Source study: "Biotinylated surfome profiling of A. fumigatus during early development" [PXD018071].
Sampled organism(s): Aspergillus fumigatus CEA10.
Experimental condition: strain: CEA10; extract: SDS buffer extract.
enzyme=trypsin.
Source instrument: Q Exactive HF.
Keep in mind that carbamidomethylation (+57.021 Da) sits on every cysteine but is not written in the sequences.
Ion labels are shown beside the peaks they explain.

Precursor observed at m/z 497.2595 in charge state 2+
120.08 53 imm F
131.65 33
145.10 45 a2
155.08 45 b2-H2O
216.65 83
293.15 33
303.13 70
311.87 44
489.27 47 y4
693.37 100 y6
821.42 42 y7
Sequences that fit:
1. ATQGFSQVR - 90%
PTMs: none | Elemental formula: C42H68N14O14 | Calculated mass: 992.5039 Da | Matched intensity: 56% | Order not shown by the fragments: A1-T2, G4-F5, S6-R9